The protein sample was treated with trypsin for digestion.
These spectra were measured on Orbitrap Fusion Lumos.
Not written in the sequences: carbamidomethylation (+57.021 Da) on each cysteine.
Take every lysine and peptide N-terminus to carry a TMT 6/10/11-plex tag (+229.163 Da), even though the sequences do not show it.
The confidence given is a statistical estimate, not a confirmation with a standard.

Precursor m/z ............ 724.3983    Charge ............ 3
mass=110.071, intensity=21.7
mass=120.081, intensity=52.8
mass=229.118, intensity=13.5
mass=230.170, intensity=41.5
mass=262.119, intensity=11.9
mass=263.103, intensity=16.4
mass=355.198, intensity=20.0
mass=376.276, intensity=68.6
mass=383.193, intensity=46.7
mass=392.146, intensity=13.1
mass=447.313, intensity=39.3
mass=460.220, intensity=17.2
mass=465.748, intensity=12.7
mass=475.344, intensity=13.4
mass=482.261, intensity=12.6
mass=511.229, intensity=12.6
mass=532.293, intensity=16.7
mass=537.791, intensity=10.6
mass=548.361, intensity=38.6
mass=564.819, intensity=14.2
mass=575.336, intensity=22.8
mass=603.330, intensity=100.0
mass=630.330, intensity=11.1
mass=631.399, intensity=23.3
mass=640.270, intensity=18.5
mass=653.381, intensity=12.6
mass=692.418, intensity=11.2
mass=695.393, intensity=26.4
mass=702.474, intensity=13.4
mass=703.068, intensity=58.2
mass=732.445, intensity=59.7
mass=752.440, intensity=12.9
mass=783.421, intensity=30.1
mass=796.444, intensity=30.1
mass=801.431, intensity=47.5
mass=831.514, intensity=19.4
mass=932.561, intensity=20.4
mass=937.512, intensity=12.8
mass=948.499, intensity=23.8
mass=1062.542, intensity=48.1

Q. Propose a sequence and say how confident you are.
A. STGGAPTFNITVTM(ox)TAK
Confidence: very high, 99%

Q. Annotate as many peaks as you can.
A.
- 120.081: immonium F
- 230.170: whole tag
- 262.119: int. FN
- 376.276: y1
- 447.313: y2
- 460.220: int. PTFN
- 532.293: b4
- 548.361: y3
- 575.336: a5
- 603.330: b5
- 631.399: y4-CH4SO
- 695.393: y4
- 703.068: precursor-CH4SO^3+
- 732.445: y5-CH4SO
- 783.421: b7-H2O
- 796.444: y5
- 801.431: b7
- 831.514: y6-CH4SO
- 932.561: y7-CH4SO
- 948.499: b8
- 1062.542: b9

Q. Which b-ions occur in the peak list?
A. b4, b5, b7, b8 and b9.

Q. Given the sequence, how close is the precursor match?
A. Error +1.0 ppm vs. calculated m/z 724.3976.

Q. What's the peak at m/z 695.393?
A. m/z 695.393 is y4: the last 4 residues (MTAK), charge 1+.

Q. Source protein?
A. Profilin (PFN1, A0ABI7ZTY4), residues 133 to 149.